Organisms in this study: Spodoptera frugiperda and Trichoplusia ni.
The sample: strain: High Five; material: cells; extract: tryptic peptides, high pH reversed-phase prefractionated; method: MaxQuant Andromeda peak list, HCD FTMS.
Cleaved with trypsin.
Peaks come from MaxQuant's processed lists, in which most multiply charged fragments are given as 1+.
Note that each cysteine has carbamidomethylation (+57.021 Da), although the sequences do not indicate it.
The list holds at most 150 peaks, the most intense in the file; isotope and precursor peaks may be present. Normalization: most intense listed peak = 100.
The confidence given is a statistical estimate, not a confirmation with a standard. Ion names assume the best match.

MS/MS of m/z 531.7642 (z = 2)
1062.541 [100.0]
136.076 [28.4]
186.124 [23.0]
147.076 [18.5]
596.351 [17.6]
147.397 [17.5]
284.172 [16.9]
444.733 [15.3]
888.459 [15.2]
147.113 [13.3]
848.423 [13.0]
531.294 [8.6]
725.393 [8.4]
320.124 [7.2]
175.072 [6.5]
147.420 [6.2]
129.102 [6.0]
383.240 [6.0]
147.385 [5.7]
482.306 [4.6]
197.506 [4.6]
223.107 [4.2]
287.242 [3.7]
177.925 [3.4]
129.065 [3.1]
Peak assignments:
147.11 → y1
284.17 → y2
383.24 → y3
482.31 → y4
596.35 → y5
725.39 → y6
888.46 → y7
444.73 → y7^2+
175.07 → b2
129.10 → y1-H2O
320.12 → b3-H2O
147.08 → a2
136.08 → Y immonium
Proposed peptide: SSYENVVHK, probability 99%
Mods: none; Formula: C46H71N13O16; Theoretical neutral mass: 1061.5142 Da; Precursor error: -0.3 ppm; Matched intensity: 46%; Backbone bonds with an ion: 7 of 8; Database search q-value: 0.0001